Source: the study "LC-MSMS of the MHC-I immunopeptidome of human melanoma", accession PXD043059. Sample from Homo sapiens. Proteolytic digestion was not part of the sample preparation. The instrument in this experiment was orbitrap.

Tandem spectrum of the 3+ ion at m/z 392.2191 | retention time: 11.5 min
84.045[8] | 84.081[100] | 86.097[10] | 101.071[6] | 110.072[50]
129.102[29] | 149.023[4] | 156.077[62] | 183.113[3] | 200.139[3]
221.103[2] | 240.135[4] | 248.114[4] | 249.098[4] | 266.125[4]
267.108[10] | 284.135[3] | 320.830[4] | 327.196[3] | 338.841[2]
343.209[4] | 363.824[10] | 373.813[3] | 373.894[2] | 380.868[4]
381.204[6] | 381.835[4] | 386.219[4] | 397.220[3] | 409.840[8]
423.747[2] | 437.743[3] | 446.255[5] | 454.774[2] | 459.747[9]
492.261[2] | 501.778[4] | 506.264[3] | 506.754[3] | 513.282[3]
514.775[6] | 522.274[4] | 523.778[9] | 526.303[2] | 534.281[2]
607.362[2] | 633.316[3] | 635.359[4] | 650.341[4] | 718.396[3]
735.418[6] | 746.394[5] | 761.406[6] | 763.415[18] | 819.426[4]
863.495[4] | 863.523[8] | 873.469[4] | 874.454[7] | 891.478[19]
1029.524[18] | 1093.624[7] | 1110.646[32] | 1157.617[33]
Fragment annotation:
imm(K-NH3): 84.081
y1: 156.077
imm(H): 110.072
y8-NH3: 1029.524
y2-NH3: 267.108
imm(L/I): 86.097
y7²⁺: 459.747
y8²⁺: 523.778
imm(E-H2O): 84.045
imm(Q): 101.071
y8-H2O²⁺: 514.775
b6-NH3: 761.406
b6-NH3²⁺: 381.204
b7²⁺: 446.255
y2-H2O: 266.125
b8-NH3²⁺: 501.778
p-H2O³⁺: 386.219
y6: 819.426
b2-NH3: 240.135
b7-NH3²⁺: 437.743
internal-QVER: 513.282
y3: 397.220
y2: 284.135
y4: 534.281
Proposed peptides: {"KQVERHIQH": "99%"}
Mods: none
Chemical formula: C50H83N19O14
Monoisotopic mass: 1173.6367 Da
Intensity explained: 55%
Bonds covered: 7 of 8
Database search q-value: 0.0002
Source protein: KAT8 regulatory NSL complex subunit 1 (KANSL1, Q7Z3B3)
Protein positions: 311-319
Organism: Homo sapiens
Order not shown by the fragments: E4-R5